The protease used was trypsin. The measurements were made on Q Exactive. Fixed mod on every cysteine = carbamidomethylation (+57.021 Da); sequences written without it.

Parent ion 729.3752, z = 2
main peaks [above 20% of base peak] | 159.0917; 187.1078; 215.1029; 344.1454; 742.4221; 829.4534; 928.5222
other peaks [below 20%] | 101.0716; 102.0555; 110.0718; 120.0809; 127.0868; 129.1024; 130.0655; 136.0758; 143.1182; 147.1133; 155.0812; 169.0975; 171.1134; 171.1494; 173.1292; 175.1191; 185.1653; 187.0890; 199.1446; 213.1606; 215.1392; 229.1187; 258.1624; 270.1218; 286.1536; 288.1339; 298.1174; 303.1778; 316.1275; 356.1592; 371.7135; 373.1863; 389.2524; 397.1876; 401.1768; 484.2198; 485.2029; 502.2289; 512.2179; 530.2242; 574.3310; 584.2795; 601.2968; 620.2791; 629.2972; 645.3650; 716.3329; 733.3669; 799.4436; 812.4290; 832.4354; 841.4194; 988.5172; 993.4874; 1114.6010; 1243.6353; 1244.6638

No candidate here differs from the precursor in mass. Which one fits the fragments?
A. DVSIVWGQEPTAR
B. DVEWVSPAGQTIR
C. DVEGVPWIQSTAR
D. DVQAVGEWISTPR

B, DVEWVSPAGQTIR.

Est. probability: 99%
Marked peaks: 829.4534 -> y8 | 742.4221 -> y7 | 928.5222 -> y9 | 344.1454 -> b3 | 215.1029 -> b2 | 187.1078 -> a2 | 159.0917 -> immonium W | 1114.6010 -> y10 | 175.1191 -> y1 | 530.2242 -> b4 | 316.1275 -> internal EW | 502.2289 -> a4 | 298.1174 -> internal EW-18 | 258.1624 -> internal WV-28 | 629.2972 -> b5 | 288.1339 -> internal EW-28 | 1243.6353 -> y11 | 371.7135 -> y7^2+ | 102.0555 -> immonium E | 812.4290 -> y8-17 | 101.0716 -> immonium Q | 286.1536 -> internal WV | 574.3310 -> y5 | 645.3650 -> y6 | 512.2179 -> b4-18 | 229.1187 -> internal VE | 215.1392 -> internal TI | 373.1863 -> internal WVS | 389.2524 -> y3 | 169.0975 -> internal PA | 601.2968 -> a5